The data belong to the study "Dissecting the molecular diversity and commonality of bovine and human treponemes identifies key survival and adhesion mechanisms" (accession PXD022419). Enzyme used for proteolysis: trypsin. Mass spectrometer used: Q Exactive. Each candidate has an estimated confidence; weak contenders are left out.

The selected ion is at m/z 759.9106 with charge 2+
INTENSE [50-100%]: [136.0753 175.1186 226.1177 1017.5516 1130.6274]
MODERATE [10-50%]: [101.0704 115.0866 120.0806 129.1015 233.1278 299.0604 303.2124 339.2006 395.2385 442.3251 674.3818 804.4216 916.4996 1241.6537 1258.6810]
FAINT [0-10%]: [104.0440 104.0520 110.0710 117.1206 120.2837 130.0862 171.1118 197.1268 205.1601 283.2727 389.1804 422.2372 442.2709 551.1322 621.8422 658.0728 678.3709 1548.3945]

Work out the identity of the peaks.
ion	m/z
y8	1017.5516
imm(Y)	136.0753
y9	1130.6274
internal PQ	226.1177
y1	175.1186
y10	1258.6810
imm(Q)	101.0704
y2	303.2124
y7	916.4996
internal PQL	339.2006
y10-NH3	1241.6537
y5	674.3818
a2	233.1278
y11^2+	678.3709
b3	389.1804

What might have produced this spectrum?
* YPQLTLEELEKR, confident, 99%

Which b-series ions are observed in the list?
b3.

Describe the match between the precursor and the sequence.
The computed m/z is 759.9118; the error is therefore -1.5 ppm.

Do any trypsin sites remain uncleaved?
Missed cleavages: 1; C-terminal to K11.

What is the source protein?
Carbamoyltransferase YgeW (HMPREF9195_00459, A0AA87TH88, Treponema medium), residues 380 to 391.